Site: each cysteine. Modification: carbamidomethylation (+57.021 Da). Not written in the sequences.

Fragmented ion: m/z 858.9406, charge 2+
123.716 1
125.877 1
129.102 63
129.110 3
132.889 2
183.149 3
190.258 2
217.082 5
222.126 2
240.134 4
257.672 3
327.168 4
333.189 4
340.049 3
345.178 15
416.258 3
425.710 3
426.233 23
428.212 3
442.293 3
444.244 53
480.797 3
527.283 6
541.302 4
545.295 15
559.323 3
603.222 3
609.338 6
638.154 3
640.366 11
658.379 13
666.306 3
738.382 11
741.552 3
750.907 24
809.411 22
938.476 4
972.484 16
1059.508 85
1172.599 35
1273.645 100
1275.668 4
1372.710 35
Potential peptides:
  SEKVTISYAEYIASR (99%)
Modified residues: none; Elemental formula: C76H121N19O26; Theoretical neutral mass: 1715.8730 Da; From protein: AMMECR1-like protein (AMMECR1L, Q6DCA0); Residues: 277-291; Organism: Homo sapiens; Neutral mass: 1715.867 Da
Peak annotations: 1273.645 is y11, 1059.508 is y9, 444.244 is b4, 1172.599 is y10, 1372.710 is y12, 750.907 is y13++, 426.233 is b4-H2O, 809.411 is y7, 972.484 is y8, 345.178 is b3, 545.295 is b5, 658.379 is b6, 640.366 is b6-H2O, 738.382 is y6, 527.283 is b5-H2O, 609.338 is y5, 217.082 is b2, 327.168 is b3-H2O, 333.189 is y3

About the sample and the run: The material is from Homo sapiens. The enzyme used for digestion was trypsin. The data were collected using HCD fragmentation.